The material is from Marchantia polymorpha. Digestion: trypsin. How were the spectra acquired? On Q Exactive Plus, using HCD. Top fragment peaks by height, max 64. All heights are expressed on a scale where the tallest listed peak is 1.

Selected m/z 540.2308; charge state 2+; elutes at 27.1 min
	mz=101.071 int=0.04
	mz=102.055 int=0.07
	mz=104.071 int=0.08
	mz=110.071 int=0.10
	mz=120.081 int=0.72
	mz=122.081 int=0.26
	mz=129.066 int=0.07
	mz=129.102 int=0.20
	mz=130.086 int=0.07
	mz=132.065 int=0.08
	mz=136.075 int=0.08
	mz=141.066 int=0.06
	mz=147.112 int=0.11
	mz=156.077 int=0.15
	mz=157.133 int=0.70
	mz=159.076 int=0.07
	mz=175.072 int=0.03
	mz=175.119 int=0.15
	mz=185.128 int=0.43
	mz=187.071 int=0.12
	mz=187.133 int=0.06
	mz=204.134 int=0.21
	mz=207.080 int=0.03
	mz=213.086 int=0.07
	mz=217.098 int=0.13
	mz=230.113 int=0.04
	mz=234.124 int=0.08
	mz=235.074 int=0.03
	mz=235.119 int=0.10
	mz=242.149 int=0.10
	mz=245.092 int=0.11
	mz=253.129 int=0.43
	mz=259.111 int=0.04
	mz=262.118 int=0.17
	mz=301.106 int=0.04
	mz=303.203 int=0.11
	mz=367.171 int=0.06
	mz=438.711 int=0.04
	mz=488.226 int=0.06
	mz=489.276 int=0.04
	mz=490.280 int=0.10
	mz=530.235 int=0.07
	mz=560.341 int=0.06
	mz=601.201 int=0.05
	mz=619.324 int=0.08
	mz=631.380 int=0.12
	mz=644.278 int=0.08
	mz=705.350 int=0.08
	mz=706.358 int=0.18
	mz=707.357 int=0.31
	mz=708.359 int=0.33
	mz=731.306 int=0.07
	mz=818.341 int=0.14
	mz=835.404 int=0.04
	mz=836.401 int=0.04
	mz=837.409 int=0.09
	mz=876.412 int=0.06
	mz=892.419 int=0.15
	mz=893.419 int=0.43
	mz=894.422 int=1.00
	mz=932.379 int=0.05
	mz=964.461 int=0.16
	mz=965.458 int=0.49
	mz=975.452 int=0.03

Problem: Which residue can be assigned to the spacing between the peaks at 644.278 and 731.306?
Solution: Gap 87.028: serine (S), residue mass 87.032.

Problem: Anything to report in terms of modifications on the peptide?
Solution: None.

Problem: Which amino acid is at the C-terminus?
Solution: Residue: histidine (H).

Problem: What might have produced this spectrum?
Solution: FNSSNYNPH - 0.99

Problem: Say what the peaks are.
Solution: 156.08: y1 +H, 253.13: y2 +P, 367.17: y3 +N, 530.24: y4 +Y, 644.28: y5 +N, 731.31: y6 +S, 818.34: y7 +S, 932.38: y8 +N, 262.12: b2 +FN, 235.12: y2-H2O, 245.09: b2-NH3, 234.12: a2, 110.07: immonium H, 120.08: immonium F, 136.08: immonium Y